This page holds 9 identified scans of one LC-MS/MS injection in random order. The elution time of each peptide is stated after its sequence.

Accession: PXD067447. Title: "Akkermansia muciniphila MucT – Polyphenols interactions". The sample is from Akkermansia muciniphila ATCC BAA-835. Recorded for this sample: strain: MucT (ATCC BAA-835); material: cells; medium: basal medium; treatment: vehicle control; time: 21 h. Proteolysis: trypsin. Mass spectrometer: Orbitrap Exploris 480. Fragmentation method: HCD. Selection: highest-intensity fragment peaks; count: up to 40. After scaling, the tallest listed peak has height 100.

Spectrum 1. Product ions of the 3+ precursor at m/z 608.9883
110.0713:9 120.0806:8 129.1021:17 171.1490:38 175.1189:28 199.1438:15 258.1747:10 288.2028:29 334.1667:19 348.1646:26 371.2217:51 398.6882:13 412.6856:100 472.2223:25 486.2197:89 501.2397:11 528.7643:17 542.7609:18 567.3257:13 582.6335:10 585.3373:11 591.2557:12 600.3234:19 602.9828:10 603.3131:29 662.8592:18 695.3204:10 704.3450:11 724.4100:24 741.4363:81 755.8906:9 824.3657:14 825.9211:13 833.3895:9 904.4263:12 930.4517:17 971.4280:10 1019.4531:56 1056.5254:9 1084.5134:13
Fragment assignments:
immonium H	110.07
immonium F	120.08
y1	175.12
y4²⁺	258.17
b7²⁺	348.16
y6²⁺	371.22
b8²⁺	412.69
b9²⁺	486.22
b5	501.24
b10²⁺	542.76
internal PEAIR	567.33
prec-H2O³⁺	602.98
prec-NH3³⁺	603.31
y11²⁺	662.86
b7	695.32
y6-NH3	724.41
y6	741.44
y13²⁺	755.89
b8	824.37
b15²⁺	825.92
b9	971.43
a10	1056.53
b10	1084.51
Top candidate: GTRADGHEFIPEAIRR [99%]
Another precursor seems to contribute: VVDAEIVDDDK/2 at m/z 609.30, with b2 199.14, y6 704.35, y7 833.39, y8 904.43, y9 1019.45
Retention time: 18.5 min

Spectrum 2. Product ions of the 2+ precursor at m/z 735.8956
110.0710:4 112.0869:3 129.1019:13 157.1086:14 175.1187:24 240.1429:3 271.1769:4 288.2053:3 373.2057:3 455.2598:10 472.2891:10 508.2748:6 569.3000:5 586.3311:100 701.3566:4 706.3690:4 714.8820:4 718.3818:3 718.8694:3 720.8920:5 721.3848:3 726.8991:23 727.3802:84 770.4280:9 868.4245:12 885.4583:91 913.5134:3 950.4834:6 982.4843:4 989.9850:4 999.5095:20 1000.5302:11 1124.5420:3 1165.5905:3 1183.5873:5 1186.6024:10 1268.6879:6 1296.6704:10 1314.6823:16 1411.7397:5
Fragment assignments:
immonium R-NH3	112.09
y1-H2O	157.11
y1	175.12
y2-NH3	271.18
y2	288.21
y4-NH3	455.26
y4	472.29
y5-NH3	569.30
y5	586.33
y6	701.36
prec-H2O²⁺	726.90
prec-NH3²⁺	727.38
b6	770.43
b7-NH3	868.42
b7	885.46
y8	913.51
b8-NH3	982.48
b8	999.51
y9	1000.53
b10-H2O	1165.59
b10	1183.59
b11	1296.67
y11	1314.68
Top candidate: RQWSLVDNPSLR [99%]
Retention time: 25.6 min

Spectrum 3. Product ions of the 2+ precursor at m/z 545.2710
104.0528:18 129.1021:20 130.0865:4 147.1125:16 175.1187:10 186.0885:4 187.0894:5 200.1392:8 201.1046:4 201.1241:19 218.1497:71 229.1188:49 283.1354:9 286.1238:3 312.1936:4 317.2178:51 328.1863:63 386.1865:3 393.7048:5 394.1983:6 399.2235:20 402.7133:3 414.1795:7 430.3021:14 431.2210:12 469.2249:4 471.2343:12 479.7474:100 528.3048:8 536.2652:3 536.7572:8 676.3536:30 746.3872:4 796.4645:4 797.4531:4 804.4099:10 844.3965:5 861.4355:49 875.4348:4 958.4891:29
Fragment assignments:
immonium M	104.05
y1	175.12
internal GQ	186.09
internal AK	200.14
a2	201.10
b3	286.12
a4	386.19
y7-NH3²⁺	394.20
y7²⁺	402.71
b4	414.18
y8²⁺	431.22
y9-NH3²⁺	471.23
y9²⁺	479.75
prec-H2O²⁺	536.27
prec-NH3²⁺	536.76
y6	676.35
y7	804.41
y8	861.44
y9	958.49
Top candidate: MPGQMGNAKR [99%]
Retention time: 8.4 min

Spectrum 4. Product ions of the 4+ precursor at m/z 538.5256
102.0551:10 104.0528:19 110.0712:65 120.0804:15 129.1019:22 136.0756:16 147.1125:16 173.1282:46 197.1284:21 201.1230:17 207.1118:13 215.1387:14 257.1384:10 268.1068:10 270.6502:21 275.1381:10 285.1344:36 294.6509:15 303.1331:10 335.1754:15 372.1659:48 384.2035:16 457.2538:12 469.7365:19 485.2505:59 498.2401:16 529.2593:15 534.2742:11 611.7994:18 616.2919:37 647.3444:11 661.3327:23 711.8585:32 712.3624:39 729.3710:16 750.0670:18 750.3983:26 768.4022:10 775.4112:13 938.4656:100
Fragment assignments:
immonium E	102.06
immonium M	104.05
immonium H	110.07
immonium F	120.08
y1-H2O	129.10
immonium Y	136.08
y1	147.11
internal TV-CO	173.13
internal LT-H2O	197.13
internal TV	201.12
a2	207.11
internal LT	215.14
internal FH-CO	257.14
internal FH	285.13
y3	335.18
b3	372.17
internal VFH	384.20
a4	457.25
y8²⁺	469.74
b4	485.25
y4	498.24
y9-H2O²⁺	529.26
prec-NH3⁴⁺	534.27
y10²⁺	611.80
b5	616.29
y11²⁺	661.33
y12²⁺	711.86
y6	712.36
b6	729.37
y13²⁺	768.40
y8	938.47
Top candidate: SFHIMLTVFHPETLYGMK [99%]
Retention time: 38.9 min

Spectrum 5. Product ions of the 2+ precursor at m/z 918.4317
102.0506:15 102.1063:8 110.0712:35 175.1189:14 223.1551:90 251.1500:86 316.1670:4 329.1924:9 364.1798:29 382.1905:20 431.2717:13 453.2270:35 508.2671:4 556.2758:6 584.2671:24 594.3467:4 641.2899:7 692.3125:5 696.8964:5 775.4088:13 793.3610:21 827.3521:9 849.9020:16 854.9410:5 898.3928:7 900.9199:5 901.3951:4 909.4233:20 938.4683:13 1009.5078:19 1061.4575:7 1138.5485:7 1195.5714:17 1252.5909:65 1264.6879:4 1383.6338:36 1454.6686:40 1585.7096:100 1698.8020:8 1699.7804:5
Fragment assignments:
immonium H	110.07
y1	175.12
a2	223.16
b2	251.15
internal IMA	316.17
b3-H2O	364.18
b3	382.19
y4	431.27
b4	453.23
a5	556.28
b5	584.27
b6	641.29
y13²⁺	692.31
y7	775.41
y15²⁺	793.36
b8	827.35
y16²⁺	849.90
b9	898.39
prec-H2O²⁺	909.42
y8	938.47
y9	1009.51
b10	1061.46
y10	1138.55
y11	1195.57
y12	1252.59
y13	1383.63
y14	1454.67
y15	1585.71
y16	1698.80
Top candidate: HIMAMGGEAYSQEGAKR [99%]
Retention time: 13.8 min

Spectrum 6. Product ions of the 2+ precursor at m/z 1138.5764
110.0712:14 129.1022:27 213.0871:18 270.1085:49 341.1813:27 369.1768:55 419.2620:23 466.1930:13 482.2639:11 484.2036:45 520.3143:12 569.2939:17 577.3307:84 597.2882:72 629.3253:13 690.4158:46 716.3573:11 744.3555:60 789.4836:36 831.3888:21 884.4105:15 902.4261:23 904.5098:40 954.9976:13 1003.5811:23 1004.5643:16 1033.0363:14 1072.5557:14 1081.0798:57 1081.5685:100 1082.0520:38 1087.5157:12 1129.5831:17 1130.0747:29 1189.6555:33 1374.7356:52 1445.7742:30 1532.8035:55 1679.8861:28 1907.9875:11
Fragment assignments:
y1-H2O	129.10
b2	213.09
b3	270.11
a4	341.18
b4	369.18
y4	419.26
b5-H2O	466.19
internal PGVDL	482.26
b5	484.20
y5	520.31
a6	569.29
y6	577.33
b6	597.29
internal PGVDLF	629.33
y7	690.42
a7	716.36
b7	744.36
y8	789.48
b8	831.39
b9-H2O	884.41
b9	902.43
y9	904.51
y10	1003.58
y21-NH3²⁺	1072.56
b11	1087.52
prec-H2O²⁺	1129.58
prec-NH3²⁺	1130.07
y11	1189.66
y13	1374.74
y14	1445.77
y15	1532.80
y16	1679.89
y18	1907.99
Top candidate: DPGVDLFSAGQWVDVIGTSKGK [90%]
Retention time: 44.0 min

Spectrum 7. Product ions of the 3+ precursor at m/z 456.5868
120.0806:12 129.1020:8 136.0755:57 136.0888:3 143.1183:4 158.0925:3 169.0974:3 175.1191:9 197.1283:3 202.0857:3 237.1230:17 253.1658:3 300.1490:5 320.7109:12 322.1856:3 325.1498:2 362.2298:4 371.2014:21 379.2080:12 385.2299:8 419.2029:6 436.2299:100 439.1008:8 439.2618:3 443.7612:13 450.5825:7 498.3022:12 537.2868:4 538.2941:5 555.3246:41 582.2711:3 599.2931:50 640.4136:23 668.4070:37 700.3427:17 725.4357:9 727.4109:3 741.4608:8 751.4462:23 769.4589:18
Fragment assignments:
immonium F	120.08
immonium Y	136.08
y1-NH3	158.09
y1	175.12
b2-NH3	253.17
y5²⁺	300.15
y2	322.19
y3	379.21
b7²⁺	385.23
y4-NH3	419.20
y4	436.23
prec-H2O³⁺	450.58
b4	498.30
b5-NH3	538.29
b5	555.32
y5-NH3	582.27
y5	599.29
a6	640.41
b6	668.41
y6	700.34
a7	741.46
b7-H2O	751.45
b7	769.46
Top candidate: IRLDGLTYGGFR [99%]
Retention time: 30.1 min

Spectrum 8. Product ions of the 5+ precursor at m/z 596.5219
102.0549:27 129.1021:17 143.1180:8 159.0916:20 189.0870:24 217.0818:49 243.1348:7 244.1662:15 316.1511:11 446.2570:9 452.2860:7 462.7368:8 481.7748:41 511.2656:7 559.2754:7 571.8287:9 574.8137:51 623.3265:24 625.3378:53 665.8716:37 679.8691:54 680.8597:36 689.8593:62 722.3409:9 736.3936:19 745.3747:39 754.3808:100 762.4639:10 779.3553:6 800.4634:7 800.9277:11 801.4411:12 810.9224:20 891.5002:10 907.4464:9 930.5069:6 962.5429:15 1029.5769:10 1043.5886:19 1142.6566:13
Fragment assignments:
immonium E	102.05
y1-H2O	129.10
immonium W	159.09
a2	189.09
b2	217.08
internal IE	243.13
y2	244.17
b3	316.15
y7²⁺	446.26
internal PLAGI	452.29
y8²⁺	481.77
b5	559.28
y9²⁺	574.81
b12²⁺	623.33
y10²⁺	625.34
b13²⁺	679.87
y11-H2O²⁺	680.86
y11²⁺	689.86
b6	722.34
y12-H2O²⁺	745.37
y12²⁺	754.38
y6	762.46
b7	779.36
b15²⁺	800.93
y13²⁺	810.92
y7	891.50
b8	907.45
y8	962.54
Top candidate: SEVDKYGKPLAGIIEETWAEFSRKPK [99%]
Retention time: 43.6 min

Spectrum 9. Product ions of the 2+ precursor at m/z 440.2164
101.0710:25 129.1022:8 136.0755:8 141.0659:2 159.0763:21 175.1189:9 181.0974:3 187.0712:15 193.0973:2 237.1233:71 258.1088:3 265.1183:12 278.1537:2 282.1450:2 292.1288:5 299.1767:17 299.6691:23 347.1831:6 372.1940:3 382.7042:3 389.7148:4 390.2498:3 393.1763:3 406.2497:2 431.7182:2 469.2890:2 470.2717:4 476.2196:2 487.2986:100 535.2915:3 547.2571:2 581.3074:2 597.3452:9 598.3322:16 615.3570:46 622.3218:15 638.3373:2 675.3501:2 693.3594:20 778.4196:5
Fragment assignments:
y1-H2O	129.10
a2	159.08
b2	187.07
b3	258.11
y2	278.15
y6²⁺	347.18
y7²⁺	382.70
y3	406.25
y4	535.29
y5	622.32
y6-H2O	675.35
y6	693.36
Top candidate: DAASEKMK [99%]
Another precursor seems to contribute: TYQPSKR/2 at m/z 440.24, with y1 175.12, b2 265.12, y3 390.25, b3 393.18, y4 487.30, y5 615.36, y6 778.42
Retention time: 7.1 min